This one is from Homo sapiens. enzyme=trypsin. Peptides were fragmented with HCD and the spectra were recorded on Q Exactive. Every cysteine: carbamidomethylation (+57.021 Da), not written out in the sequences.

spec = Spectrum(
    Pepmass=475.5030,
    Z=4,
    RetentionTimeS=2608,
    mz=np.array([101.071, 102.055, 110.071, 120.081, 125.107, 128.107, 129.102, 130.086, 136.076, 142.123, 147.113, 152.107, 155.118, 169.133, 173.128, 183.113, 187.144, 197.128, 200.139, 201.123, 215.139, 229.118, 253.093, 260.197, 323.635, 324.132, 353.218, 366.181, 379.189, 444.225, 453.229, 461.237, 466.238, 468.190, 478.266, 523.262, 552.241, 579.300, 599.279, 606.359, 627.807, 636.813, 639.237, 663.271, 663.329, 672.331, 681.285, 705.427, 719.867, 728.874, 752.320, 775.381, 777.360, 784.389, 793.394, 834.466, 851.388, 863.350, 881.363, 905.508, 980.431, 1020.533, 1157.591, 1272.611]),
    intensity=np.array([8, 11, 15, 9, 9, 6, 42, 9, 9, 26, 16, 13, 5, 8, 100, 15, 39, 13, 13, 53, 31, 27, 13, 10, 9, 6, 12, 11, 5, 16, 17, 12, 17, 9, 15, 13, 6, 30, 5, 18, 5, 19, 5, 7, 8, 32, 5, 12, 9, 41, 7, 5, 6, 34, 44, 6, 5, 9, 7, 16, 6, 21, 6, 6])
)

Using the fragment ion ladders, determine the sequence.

Precursor (4+) at m/z 475.5030: neutral mass 1897.983 Da.

y series, C-terminal residue first, counted from water plus a proton (19.018):
y1 147.113: +128.095 = K
y2 260.197: +113.084 = L/I
y? 478.266: +218.069 = perhaps A + M(+15.99), or M + S (order unknown)
y? 606.359: +128.093 = K
y? 705.427: +99.068 = V
y? 834.466: +129.039 = E
y? 905.508: +71.042 = A
y? 1020.533: +115.025 = D
y? 1157.591: +137.058 = H
y? 1272.611: +115.020 = D
Subtract the last y ion from the whole peptide (MH+): 626.38 = a gap that this step does not resolve

Reading, N- to C-terminus: [gap 626.38]DHDAEVK[gap 218.069]LK (unresolved stretches are given as masses). Mass does not tell L from I, so L stands for either.

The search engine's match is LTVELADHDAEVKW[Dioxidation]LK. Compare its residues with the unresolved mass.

- LTVELA: calculated 626.364, observed 626.38
- W[Dioxidation]: calculated 218.069, observed 218.069
Calculated mass 1897.979 Da; observed 1897.983 Da.

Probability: 0.90
Ion assignments: internal TV-CO (173.128), internal TV (201.123), y13^2+ (793.394), y1-H2O (129.102), y12^2+ (728.874), a2 (187.144), y13-H2O^2+ (784.389), y11^2+ (672.331), b2 (215.139), y9^2+ (579.300), internal VE (229.118), y8 (1020.533), y10^2+ (636.813), y4 (606.359), y7 (905.508), y1 (147.113), imm. H (110.071), internal TV-H2O (183.113), y3 (478.266), internal DH (253.093), b2-H2O (197.128), y5 (705.427), y3-NH3 (461.237), y5^2+ (353.218), imm. E (102.055), y2 (260.197), y1-NH3 (130.086), y12-H2O^2+ (719.867), y11-H2O^2+ (663.329), y6 (834.466), y10 (1272.611), y9 (1157.591), y10-H2O^2+ (627.807)